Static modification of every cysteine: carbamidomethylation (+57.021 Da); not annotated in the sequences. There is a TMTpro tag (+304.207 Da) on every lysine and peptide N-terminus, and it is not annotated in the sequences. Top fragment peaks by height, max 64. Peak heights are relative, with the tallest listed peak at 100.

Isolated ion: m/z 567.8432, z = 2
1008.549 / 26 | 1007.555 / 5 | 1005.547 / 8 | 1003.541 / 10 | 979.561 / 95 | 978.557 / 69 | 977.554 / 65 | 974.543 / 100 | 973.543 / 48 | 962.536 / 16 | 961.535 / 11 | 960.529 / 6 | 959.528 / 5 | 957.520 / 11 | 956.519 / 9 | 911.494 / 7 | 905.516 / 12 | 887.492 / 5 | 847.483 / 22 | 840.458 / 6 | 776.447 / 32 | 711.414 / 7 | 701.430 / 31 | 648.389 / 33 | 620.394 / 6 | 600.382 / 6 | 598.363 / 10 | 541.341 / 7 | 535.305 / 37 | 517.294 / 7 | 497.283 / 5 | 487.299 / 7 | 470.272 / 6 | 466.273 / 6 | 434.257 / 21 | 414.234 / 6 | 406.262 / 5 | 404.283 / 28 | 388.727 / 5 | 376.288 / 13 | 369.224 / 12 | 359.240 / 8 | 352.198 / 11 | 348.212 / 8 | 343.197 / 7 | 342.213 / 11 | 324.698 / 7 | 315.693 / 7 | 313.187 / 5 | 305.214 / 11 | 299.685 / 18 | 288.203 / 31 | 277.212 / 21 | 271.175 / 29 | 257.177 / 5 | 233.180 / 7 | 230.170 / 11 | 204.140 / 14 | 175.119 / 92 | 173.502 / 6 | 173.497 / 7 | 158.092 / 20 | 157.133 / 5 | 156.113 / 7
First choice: ETIQALR
Confidence: 0.99
Monoisotopic mass: 1133.6729 Da
Precursor error: -0.9 ppm
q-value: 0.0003
Organism: Rattus norvegicus
Precursor neutral mass: 1133.672 Da
Peak labels:
158.09 → y1-NH3+
175.12 → y1+
271.18 → y2-NH3+
288.20 → y2+
305.21 → intact tag
313.19 → IQA internal
342.21 → y3-NH3+
343.20 → TIQ internal
359.24 → y3+
406.26 → a1+
414.23 → TIQA internal
434.26 → b1+
470.27 → y4-NH3+
487.30 → y4+
517.29 → b2-H2O+
535.31 → b2+
600.38 → y5+
620.39 → a3+
648.39 → b3+
701.43 → y6+
776.45 → b4+
847.48 → b5+

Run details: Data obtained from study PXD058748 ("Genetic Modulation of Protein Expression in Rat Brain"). Species of origin: Rattus norvegicus. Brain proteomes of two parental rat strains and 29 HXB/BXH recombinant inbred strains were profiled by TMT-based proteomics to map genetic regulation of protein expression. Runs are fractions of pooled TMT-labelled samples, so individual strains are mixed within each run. Experimental condition: material: whole brain. The proteins underwent trypsin digestion. Mass spectrometer Orbitrap Fusion, fragmentation HCD.